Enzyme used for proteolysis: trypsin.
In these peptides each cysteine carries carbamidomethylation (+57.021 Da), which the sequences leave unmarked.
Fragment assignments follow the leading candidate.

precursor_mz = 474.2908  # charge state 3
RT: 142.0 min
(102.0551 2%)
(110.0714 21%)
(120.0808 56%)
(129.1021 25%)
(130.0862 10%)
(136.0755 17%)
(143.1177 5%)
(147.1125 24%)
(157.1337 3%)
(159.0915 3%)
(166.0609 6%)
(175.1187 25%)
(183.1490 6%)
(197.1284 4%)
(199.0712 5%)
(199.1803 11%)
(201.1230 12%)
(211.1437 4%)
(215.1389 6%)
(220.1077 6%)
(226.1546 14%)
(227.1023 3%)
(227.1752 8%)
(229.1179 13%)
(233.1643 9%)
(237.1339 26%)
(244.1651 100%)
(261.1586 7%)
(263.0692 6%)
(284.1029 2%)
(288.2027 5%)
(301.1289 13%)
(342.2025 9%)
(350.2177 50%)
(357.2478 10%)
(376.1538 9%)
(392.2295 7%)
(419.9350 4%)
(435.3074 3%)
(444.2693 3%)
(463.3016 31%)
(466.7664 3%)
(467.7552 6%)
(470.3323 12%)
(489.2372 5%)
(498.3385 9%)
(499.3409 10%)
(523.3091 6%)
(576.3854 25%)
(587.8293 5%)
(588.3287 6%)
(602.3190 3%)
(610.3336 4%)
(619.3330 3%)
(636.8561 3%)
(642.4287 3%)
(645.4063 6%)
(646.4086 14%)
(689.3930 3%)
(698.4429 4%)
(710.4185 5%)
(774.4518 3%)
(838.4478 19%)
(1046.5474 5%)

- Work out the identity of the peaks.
  Imm-H = 110.07, y1-H2O = 129.10, y1-NH3 = 130.09, y1 = 147.11, internal IP-CO = 183.15, internal LI-CO = 199.18, internal DL-CO = 201.12, internal IP = 211.14, y2-H2O = 226.15, internal LI = 227.18, internal DL = 229.12, b2 = 237.13, y2 = 244.17, internal M[Oxidation]D = 263.07, internal DLL = 342.20, b3 = 350.22, y3 = 357.25, internal IM[Oxidation]D = 376.15, a4 = 435.31, b4 = 463.30, y4 = 470.33, internal IIM[Oxidation]D = 489.24, b5 = 576.39, y6 = 698.44, b7-CH4SO = 774.45, b7 = 838.45

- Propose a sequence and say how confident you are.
  VHLIIM[Oxidation]DLLIPK
Confidence in the match: 0.99
Next best: none found

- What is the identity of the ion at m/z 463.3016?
  The peak at m/z 463.3016 is b4: the first 4 residues (VHLI), charge 1+.

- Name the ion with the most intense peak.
  What appears at m/z 244.1651 is y2, namely the last 2 residues (PK), charge 1+.